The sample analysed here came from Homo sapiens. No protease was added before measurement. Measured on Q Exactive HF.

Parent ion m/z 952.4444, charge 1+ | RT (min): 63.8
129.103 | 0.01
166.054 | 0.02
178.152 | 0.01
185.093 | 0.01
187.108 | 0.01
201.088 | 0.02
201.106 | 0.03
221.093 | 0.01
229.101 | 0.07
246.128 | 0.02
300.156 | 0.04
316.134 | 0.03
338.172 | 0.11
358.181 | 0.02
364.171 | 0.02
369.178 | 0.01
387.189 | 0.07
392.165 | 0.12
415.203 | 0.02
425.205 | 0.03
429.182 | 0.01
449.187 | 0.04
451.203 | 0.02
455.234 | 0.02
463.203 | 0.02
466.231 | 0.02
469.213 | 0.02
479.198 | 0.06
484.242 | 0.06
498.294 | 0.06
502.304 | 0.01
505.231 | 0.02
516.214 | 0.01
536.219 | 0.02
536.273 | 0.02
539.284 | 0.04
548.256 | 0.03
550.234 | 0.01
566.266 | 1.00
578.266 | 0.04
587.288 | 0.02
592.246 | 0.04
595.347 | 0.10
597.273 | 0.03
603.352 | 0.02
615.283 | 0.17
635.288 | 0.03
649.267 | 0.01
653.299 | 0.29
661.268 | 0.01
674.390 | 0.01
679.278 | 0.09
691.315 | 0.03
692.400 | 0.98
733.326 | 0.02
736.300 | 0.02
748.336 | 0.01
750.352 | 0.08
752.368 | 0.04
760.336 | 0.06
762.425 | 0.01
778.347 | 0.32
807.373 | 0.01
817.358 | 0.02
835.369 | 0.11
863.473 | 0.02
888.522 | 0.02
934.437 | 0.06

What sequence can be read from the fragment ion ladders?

Precursor m/z 952.4444, charge 1+, neutral mass 951.437 Da.

From the C-terminus, the y series, with water plus one proton (19.018) as its origin:
y 338.172: +319.154 = maybe R + Y; order not shown
y 469.213: +131.041 = M
y 566.266: +97.053 = P
y 653.299: +87.033 = S
y 752.368: +99.069 = V
Gap between the last y ion and the whole peptide (MH+): 200.08 = maybe A + E, or C + P; order not shown

b series (read from the N-terminus; start 1.007, a proton):
b2 201.088: +200.081 = maybe A + E, or C + P; order not shown
b3 300.156: +99.068 = V
b4 387.189: +87.033 = S
b5 484.242: +97.053 = P
b6 615.283: +131.041 = M
b7 778.347: +163.064 = Y
b8 835.369: +57.022 = G
(MH+ - H2O) less the final b ion: 99.06 = V

Putting the steps together: [gap 200.081]VSPMYGV. This is not a full sequence.

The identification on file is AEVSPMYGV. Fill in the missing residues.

AE weighs 200.080, for the gap of 200.081.
Calculated mass 951.437 Da; observed 951.437 Da.

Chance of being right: 0.99
Matched peaks:
ion	m/z
internal SP	185.093
internal VS	187.108
b2+	201.088
internal PM-CO	201.106
internal YG	221.093
internal PM	229.101
b3+	300.156
internal SPM	316.134
y3+	338.172
b4-H2O+	369.178
b4+	387.189
internal PMY	392.165
internal VSPM	415.203
internal PMYG	449.187
y4-H2O+	451.203
b5-H2O+	466.231
y4+	469.213
internal SPMY	479.198
b5+	484.242
y5+	566.266
a6+	587.288
b6-H2O+	597.273
b6+	615.283
y6-H2O+	635.288
y6+	653.299
a7+	750.352
y7+	752.368
b7-H2O+	760.336
b7+	778.347
a8+	807.373
b8-H2O+	817.358
b8+	835.369
parent-H2O+	934.437